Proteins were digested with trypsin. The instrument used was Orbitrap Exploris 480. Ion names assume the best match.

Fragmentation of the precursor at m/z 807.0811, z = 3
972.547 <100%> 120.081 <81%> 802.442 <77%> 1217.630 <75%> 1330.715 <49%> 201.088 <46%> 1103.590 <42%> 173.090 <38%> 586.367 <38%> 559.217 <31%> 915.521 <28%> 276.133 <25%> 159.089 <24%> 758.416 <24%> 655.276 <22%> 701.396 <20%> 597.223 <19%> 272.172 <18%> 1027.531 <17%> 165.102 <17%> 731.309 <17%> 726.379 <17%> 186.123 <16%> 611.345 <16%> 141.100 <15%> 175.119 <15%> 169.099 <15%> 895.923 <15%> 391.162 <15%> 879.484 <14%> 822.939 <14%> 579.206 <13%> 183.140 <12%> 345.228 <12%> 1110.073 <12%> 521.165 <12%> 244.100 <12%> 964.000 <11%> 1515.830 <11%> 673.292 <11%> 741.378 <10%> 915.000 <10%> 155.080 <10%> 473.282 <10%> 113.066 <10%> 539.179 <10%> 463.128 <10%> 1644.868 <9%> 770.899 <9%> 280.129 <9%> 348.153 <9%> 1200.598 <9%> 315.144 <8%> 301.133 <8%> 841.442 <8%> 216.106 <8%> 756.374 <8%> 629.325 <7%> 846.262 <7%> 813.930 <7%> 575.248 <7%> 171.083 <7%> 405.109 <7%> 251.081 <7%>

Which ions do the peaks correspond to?
120.08 -> Imm-F, 173.09 -> a2, 175.12 -> y1, 201.09 -> b2, 276.13 -> internal FQ, 345.23 -> y3, 348.15 -> b3, 391.16 -> internal FQD, 473.28 -> y4, 586.37 -> y5, 701.40 -> y6, 758.42 -> y13^2+, 802.44 -> y7, 813.93 -> y14-H2O^2+, 822.94 -> y14^2+, 879.48 -> y15^2+, 915.00 -> y16^2+, 915.52 -> y8, 964.00 -> y17-NH3^2+, 972.55 -> y9, 1027.53 -> y18-H2O^2+, 1103.59 -> y10, 1110.07 -> y19^2+, 1200.60 -> y11-NH3, 1217.63 -> y11, 1330.72 -> y12, 1515.83 -> y13, 1644.87 -> y14

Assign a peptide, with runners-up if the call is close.
AEFQDALEK[Carbamidomethyl]LNMGITDLQGLR, probability 0.90

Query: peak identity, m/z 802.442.
The signal at m/z 802.442 is annotated y7: the last 7 residues (TDLQGLR), charge 1+.

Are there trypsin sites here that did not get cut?
No.

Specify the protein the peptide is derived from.
Complement C4-A (C4A, P0C0L4), residues 317 to 337; the same sequence is also encoded elsewhere (other genes: 1).